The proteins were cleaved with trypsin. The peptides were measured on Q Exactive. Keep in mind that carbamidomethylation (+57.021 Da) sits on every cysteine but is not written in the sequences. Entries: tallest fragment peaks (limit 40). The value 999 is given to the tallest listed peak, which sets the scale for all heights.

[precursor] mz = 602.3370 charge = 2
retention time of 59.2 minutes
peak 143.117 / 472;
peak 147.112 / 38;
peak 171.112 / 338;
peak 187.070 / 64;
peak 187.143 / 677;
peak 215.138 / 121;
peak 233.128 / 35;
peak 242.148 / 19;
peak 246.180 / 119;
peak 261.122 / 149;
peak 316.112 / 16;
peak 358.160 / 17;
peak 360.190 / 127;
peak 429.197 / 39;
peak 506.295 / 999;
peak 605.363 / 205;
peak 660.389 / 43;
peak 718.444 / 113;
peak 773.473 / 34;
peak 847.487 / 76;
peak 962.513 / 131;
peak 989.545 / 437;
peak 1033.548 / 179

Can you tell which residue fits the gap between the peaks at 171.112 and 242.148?
Gap 71.036: alanine (A), residue mass 71.037.

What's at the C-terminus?
K, lysine.

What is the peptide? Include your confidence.
- GLADELVPYVK [firm, 99%]

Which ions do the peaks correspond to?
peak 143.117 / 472 a2;
peak 147.112 / 38 y1;
peak 171.112 / 338 b2;
peak 187.070 / 64 internal-AD;
peak 187.143 / 677 none;
peak 215.138 / 121 none;
peak 233.128 / 35 internal-PY-CO;
peak 242.148 / 19 b3;
peak 246.180 / 119 y2;
peak 261.122 / 149 internal-PY;
peak 316.112 / 16 internal-ADE;
peak 358.160 / 17 internal-DEL;
peak 360.190 / 127 internal-VPY;
peak 429.197 / 39 internal-LADE;
peak 506.295 / 999 y4;
peak 605.363 / 205 y5;
peak 660.389 / 43 none;
peak 718.444 / 113 y6;
peak 773.473 / 34 none;
peak 847.487 / 76 y7;
peak 962.513 / 131 y8;
peak 989.545 / 437 none;
peak 1033.548 / 179 y9